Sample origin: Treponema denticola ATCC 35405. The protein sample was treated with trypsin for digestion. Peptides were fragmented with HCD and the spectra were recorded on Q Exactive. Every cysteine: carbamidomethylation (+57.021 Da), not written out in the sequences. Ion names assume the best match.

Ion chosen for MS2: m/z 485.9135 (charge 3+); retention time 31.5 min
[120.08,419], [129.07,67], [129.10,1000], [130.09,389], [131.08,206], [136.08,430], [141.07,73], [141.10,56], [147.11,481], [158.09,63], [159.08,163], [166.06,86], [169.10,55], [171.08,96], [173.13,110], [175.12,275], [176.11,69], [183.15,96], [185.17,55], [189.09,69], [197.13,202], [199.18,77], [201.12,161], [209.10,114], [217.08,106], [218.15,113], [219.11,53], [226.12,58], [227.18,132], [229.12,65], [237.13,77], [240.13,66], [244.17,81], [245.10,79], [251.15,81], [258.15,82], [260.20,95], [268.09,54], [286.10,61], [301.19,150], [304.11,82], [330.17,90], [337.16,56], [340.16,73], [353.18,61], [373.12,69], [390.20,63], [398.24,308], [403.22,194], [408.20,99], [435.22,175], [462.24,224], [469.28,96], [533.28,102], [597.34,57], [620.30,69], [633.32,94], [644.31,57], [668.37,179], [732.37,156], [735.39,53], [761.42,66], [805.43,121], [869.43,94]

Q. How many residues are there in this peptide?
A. Length: 14 residues.

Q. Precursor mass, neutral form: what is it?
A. Subtract 1.00728 from the m/z and multiply the result by 3: 1454.719 Da.

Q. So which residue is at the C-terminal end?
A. Lysine, symbol K.

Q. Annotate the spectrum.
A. 147.11 [y1 +K], 218.15 [y2 +A], 462.24 [y4 +PM[+15.9949]], 533.28 [y5 +A], 732.37 [y7 +AQ], 869.43 [y8 +H], 435.22 [y8++], 159.08 [b2 +AS], 129.10 [y1-H2O], 130.09 [y1-NH3], 201.12 [y2-NH3], 301.19 [y3-CH4SO], 398.24 [y4-CH4SO], 469.28 [y5-CH4SO], 597.34 [y6-CH4SO], 644.31 [y6-NH3], 668.37 [y7-CH4SO], 805.43 [y8-CH4SO], 403.22 [y8-CH4SO++], 141.07 [b2-H2O], 131.08 [a2], 286.10 [int STD-H2O], 304.11 [int STD], 330.17 [int TDI], 337.16 [int HAQ], 408.20 [int HAQA]

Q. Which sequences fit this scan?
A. ASTDIVHAQAPM[+15.9949]AK (prob. 99%)

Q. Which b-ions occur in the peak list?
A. b2.

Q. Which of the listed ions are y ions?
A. y1, y2, y4, y5, y7 and y8.